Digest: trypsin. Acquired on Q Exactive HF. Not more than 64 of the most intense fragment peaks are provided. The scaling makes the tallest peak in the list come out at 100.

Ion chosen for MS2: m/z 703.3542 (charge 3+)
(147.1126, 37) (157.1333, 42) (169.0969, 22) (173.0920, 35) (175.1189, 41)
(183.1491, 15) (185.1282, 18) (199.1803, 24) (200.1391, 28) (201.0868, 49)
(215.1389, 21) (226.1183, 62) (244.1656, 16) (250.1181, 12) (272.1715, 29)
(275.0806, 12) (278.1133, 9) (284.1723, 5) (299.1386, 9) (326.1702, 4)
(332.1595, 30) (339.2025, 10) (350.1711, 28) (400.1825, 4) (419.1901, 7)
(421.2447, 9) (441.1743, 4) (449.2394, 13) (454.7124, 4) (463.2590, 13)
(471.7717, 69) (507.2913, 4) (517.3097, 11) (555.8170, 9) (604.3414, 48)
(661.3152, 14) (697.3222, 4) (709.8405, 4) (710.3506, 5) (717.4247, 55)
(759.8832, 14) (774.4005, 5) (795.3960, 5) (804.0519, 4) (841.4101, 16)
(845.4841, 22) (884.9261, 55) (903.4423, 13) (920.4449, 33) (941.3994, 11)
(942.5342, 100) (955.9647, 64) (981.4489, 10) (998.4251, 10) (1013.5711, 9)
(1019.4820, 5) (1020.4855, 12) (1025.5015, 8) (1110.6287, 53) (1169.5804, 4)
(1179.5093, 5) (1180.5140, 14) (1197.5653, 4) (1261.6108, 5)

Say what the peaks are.
| m/z | ion |
|---|---|
| 175.1189 | y1 +R |
| 517.3097 | y4 +TQI |
| 604.3414 | y5 +S |
| 717.4247 | y6 +L |
| 845.4841 | y7 +Q |
| 942.5342 | y8 +P |
| 471.7717 | y8++ |
| 1013.5711 | y9 +A |
| 507.2913 | y9++ |
| 1110.6287 | y10 +P |
| 555.8170 | y10++ |
| 350.1711 | b3 +VSY |
| 449.2394 | b4 +V |
| 998.4251 | b10 |
| 463.2590 | y8-NH3++ |
| 169.0969 | b2-H2O |
| 332.1595 | b3-H2O |
| 421.2447 | a4 |
| 226.1183 | int PQ |
| 339.2025 | int PQL |

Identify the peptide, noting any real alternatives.
VSYVSSGSC[Carbamidomethyl]APAPQLSTQIR, probability 99%

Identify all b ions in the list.
b3, b4 and b10.